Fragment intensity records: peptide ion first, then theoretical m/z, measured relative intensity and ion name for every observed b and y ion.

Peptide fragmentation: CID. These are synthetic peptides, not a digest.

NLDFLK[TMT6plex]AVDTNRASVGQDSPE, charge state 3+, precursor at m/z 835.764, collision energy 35
m=1375.608 i=4 [y(13)]
m=1245.704 i=2 [b(9)]
m=1139.579 i=3 [y(19)^2]
m=1131.090 i=100 [b(19)^2]
m=1087.574 i=21 [b(18)^2]
m=1082.066 i=2 [y(18)^2]
m=1045.491 i=1 [y(10)]
m=1031.609 i=6 [b(7)]
m=1030.060 i=23 [b(17)^2]
m=1008.532 i=2 [y(17)^2]
m=966.031 i=8 [b(16)^2]
m=960.572 i=2 [b(6)]
m=951.990 i=1 [y(16)^2]
m=937.520 i=56 [b(15)^2]
m=889.390 i=6 [y(9)]
m=887.986 i=20 [b(14)^2]
m=844.470 i=3 [b(13)^2]
m=818.353 i=11 [y(8)]
m=808.952 i=14 [b(12)^2]
m=773.361 i=4 [y(15)^2]
m=737.842 i=3 [y(14)^2]
m=731.321 i=9 [y(7)]
m=688.308 i=2 [y(13)^2]
m=673.880 i=3 [b(10)^2]
m=632.252 i=13 [y(6)]
m=630.794 i=1 [y(12)^2]
m=603.314 i=1 [b(5)]
m=575.231 i=3 [y(5)]
m=565.842 i=5 [b(8)^2]
m=516.308 i=2 [b(7)^2]
m=480.789 i=3 [b(6)^2]
m=343.161 i=2 [b(3)]
m=332.145 i=3 [y(3)]
m=245.113 i=5 [y(2)]

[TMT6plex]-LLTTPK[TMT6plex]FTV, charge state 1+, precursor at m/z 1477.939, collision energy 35
m=1360.860 i=33 [b(8)]
m=1259.813 i=52 [b(7)]
m=1135.692 i=27 [y(8)]
m=1112.744 i=36 [b(6)]
m=1022.608 i=26 [y(7)]
m=921.561 i=19 [y(6)]
m=820.513 i=100 [y(5)]
m=723.460 i=3 [y(4)]
m=658.434 i=19 [b(4)]
m=557.386 i=9 [b(3)]
m=456.338 i=3 [b(2)]

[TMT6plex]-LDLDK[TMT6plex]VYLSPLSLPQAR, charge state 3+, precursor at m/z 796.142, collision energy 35
m=1505.898 i=2 [b(9)]
m=1418.866 i=3 [b(8)]
m=1343.768 i=4 [y(12)]
m=1305.782 i=1 [b(7)]
m=1244.700 i=16 [y(11)]
m=1142.719 i=3 [b(6)]
m=1106.653 i=13 [b(16)^2]
m=1081.636 i=22 [y(10)]
m=1071.135 i=3 [b(15)^2]
m=1043.650 i=3 [b(5)]
m=1022.586 i=17 [y(16)^2]
m=1007.105 i=4 [b(14)^2]
m=968.552 i=41 [y(9)]
m=965.072 i=46 [y(15)^2]
m=958.579 i=9 [b(13)^2]
m=908.530 i=6 [y(14)^2]
m=902.037 i=9 [b(12)^2]
m=881.520 i=53 [y(8)]
m=858.521 i=15 [b(11)^2]
m=851.017 i=100 [y(13)^2]
m=801.979 i=2 [b(10)^2]
m=784.468 i=9 [y(7)]
m=753.453 i=71 [b(9)^2]
m=709.937 i=39 [b(8)^2]
m=686.392 i=58 [b(4)]
m=672.388 i=4 [y(12)^2]
m=671.383 i=11 [y(6)]
m=653.395 i=58 [b(7)^2]
m=622.854 i=1 [y(11)^2]
m=584.352 i=6 [y(5)]
m=571.365 i=34 [b(3)]
m=541.322 i=2 [y(10)^2]
m=522.329 i=21 [b(5)^2]
m=471.267 i=12 [y(4)]
m=458.281 i=26 [b(2)]
m=441.264 i=2 [y(8)^2]
m=343.254 i=7 [b(1)]

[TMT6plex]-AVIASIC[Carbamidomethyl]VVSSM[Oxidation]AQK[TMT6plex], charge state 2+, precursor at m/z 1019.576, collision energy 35
m=1662.876 i=15 [b(14)]
m=1638.876 i=23 [y(13)]
m=1534.817 i=8 [b(13)]
m=1525.792 i=38 [y(12)]
m=1454.754 i=38 [y(11)]
m=1367.722 i=23 [y(10)]
m=1254.638 i=77 [y(9)]
m=1229.713 i=31 [b(10)]
m=1142.681 i=100 [b(9)]
m=1094.608 i=23 [y(8)]
m=1043.612 i=62 [b(8)]
m=995.539 i=38 [y(7)]
m=944.544 i=69 [b(7)]
m=896.471 i=69 [y(6)]
m=809.439 i=23 [y(5)]
m=784.513 i=46 [b(6)]
m=722.407 i=8 [y(4)]
m=671.429 i=62 [b(5)]
m=584.397 i=77 [b(4)]
m=575.371 i=23 [y(3)]
m=513.360 i=69 [b(3)]
m=504.334 i=15 [y(2)]
m=400.276 i=54 [b(2)]
m=376.276 i=31 [y(1)]
m=301.207 i=15 [b(1)]

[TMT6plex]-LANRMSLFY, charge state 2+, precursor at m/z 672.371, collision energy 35
m=1162.660 i=6 [b(8)]
m=1015.592 i=18 [b(7)]
m=1001.487 i=33 [y(8)]
m=930.450 i=9 [y(7)]
m=902.508 i=4 [b(6)]
m=816.407 i=6 [y(6)]
m=815.476 i=2 [b(5)]
m=684.435 i=3 [b(4)]
m=581.834 i=100 [b(8)^2]
m=529.266 i=3 [y(4)]
m=528.334 i=5 [b(3)]
m=508.300 i=48 [b(7)^2]
m=501.247 i=2 [y(8)^2]
m=451.758 i=14 [b(6)^2]
m=442.234 i=2 [y(3)]
m=414.291 i=9 [b(2)]
m=408.242 i=4 [b(5)^2]
m=343.254 i=23 [b(1)]
m=342.721 i=10 [b(4)^2]
m=329.150 i=17 [y(2)]

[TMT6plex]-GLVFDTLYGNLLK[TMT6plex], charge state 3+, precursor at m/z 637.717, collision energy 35
m=1138.635 i=3 [b(8)]
m=975.571 i=13 [b(7)]
m=936.572 i=4 [y(6)]
m=862.487 i=4 [b(6)]
m=773.508 i=11 [y(5)]
m=761.440 i=3 [b(5)]
m=756.437 i=7 [y(11)^2]
m=716.487 i=4 [y(4)]
m=646.413 i=3 [b(4)]
m=602.444 i=8 [y(3)]
m=525.331 i=1 [y(7)^2]
m=499.344 i=4 [b(3)]
m=489.360 i=100 [y(2)]
m=468.789 i=4 [y(6)^2]
m=376.276 i=71 [y(1)]

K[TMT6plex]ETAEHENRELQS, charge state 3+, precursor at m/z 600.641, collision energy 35
m=1012.481 i=7 [y(8)]
m=875.422 i=21 [y(7)]
m=847.937 i=7 [b(12)^2]
m=788.435 i=38 [b(5)]
m=783.907 i=100 [b(11)^2]
m=746.379 i=17 [y(6)]
m=727.365 i=38 [b(10)^2]
m=662.844 i=14 [b(9)^2]
m=659.393 i=14 [b(4)]
m=657.308 i=17 [y(11)^2]
m=632.336 i=7 [y(5)]
m=588.355 i=17 [b(3)]
m=584.793 i=14 [b(8)^2]
m=571.265 i=31 [y(9)^2]
m=527.772 i=31 [b(7)^2]
m=506.744 i=34 [y(8)^2]
m=487.308 i=34 [b(2)]
m=476.235 i=10 [y(4)]
m=463.251 i=24 [b(6)^2]